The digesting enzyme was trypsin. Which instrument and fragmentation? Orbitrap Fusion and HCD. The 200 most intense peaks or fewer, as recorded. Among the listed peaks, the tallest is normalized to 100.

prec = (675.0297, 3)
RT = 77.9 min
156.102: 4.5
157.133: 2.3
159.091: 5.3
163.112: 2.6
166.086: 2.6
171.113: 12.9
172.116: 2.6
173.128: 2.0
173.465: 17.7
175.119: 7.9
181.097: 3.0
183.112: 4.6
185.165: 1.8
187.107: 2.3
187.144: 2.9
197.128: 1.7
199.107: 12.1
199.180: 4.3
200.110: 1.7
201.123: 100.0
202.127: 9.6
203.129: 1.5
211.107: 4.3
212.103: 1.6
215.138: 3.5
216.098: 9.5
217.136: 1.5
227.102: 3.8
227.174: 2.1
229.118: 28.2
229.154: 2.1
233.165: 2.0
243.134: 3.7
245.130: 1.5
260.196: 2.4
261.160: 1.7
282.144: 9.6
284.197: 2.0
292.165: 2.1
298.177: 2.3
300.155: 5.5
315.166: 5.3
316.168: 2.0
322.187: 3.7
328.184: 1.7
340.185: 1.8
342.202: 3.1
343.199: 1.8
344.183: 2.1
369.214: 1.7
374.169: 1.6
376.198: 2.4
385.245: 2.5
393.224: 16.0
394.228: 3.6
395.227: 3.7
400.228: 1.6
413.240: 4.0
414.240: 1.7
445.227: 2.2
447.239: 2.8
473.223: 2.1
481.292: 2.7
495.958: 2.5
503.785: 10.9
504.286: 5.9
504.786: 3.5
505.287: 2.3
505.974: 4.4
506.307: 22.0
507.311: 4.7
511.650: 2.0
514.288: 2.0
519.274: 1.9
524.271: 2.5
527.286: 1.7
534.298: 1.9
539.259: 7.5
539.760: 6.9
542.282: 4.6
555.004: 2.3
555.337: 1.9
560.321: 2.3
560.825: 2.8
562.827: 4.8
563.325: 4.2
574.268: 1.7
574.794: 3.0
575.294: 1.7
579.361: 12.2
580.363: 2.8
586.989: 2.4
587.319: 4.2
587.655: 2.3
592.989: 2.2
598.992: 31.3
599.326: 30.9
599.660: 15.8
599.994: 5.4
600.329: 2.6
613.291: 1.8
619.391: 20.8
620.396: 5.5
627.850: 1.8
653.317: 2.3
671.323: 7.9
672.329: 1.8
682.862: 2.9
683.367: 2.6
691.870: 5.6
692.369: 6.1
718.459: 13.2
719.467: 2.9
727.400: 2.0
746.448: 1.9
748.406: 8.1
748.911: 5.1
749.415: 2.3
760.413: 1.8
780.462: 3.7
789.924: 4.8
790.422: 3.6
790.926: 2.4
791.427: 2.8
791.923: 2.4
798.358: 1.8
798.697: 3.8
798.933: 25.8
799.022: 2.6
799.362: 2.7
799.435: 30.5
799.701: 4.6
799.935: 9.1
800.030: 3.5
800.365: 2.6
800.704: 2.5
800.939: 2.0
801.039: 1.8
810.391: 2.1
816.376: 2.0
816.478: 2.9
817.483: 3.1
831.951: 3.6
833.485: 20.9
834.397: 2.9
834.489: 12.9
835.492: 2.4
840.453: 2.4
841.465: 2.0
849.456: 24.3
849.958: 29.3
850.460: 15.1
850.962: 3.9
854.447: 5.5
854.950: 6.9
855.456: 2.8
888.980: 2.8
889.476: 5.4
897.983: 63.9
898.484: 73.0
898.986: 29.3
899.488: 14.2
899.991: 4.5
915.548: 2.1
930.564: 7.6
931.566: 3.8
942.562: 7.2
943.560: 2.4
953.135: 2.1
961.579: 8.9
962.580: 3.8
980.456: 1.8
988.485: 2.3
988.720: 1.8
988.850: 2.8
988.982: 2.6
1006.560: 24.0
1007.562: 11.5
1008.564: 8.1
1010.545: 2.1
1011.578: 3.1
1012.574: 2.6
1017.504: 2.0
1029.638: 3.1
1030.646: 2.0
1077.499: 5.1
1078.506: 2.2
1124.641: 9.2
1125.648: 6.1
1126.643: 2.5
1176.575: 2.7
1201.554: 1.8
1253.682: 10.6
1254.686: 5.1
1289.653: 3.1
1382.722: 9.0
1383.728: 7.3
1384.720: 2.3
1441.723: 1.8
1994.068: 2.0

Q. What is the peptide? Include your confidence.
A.
1) DIPTTLEEYKDVLIAFR | 0.99

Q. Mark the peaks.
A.
a2	201.123
y15^2 isotope	898.484
y15^2	897.983
y15^3	598.992
y15^3 isotope	599.326
y13^2 isotope	799.435
y14^2 isotope	849.958
y15^2 2nd isotope	898.986
b2	229.118
y13^2	798.933
y14^2	849.456
y4	506.307
y7	833.485
y5	619.391
y3	393.224
y15^3 2nd isotope	599.660
y14^2 2nd isotope	850.460
y15^2 3rd isotope	899.488
y6	718.459
internal-PT-CO	171.113
y7 isotope	834.489
internal-PT	199.107
y10	1253.682
internal-PTT-H2O	282.144
a2 isotope	202.127
y9	1124.641
y13^2 2nd isotope	799.935
y11	1382.722
y8	961.579
y12^2	748.406
internal-PTTLEE	671.323
y1	175.119
y11 isotope	1383.728
y11^2 isotope	692.369
y9 isotope	1125.648
y11^2	691.870
y5 isotope	620.396
internal-PTT	300.155
y15^3 3rd isotope	599.994
y15-NH3^2	889.476
y10 isotope	1254.686
y12^2 isotope	748.911
y9^2	562.827
y13-H2O^2	789.924
y4 isotope	507.311
internal-PTTLE	542.282
internal-LI-CO	199.180
b2-H2O	211.107
y9^2 isotope	563.325
internal-IPTT	413.240
y14^2 3rd isotope	850.962
y8 isotope	962.580
y2	322.187
internal-LE	243.134
y3 isotope	394.228
y13-H2O^2 isotope	790.422
internal-TL	215.138
internal-PT-H2O	181.097
y11-H2O^2	682.862
y6 isotope	719.467
internal-TL-CO	187.144
y15-H2O^2	888.980
y13-H2O^2 3rd isotope	791.427
y8^2	481.292
internal-PT-CO isotope	172.116
y11-H2O^2 isotope	683.367
y9 2nd isotope	1126.643
y13-H2O^2 2nd isotope	790.926
y7 2nd isotope	835.492
y3-NH3	376.198
y14-H2O^2	840.453
y12^2 2nd isotope	749.415
b11^2	653.317
y11 2nd isotope	1384.720
a3	298.177
internal-TTLE	445.227
internal-TLEE	473.223
internal-TLE	344.183
internal-LI	227.174
internal-YK	292.165
internal-PTTLEE isotope	672.329
internal-KDV	343.199
internal-IPTT isotope	414.240
internal-PT isotope	200.110
internal-TL-H2O	197.128
internal-DVL	328.184
a2 2nd isotope	203.129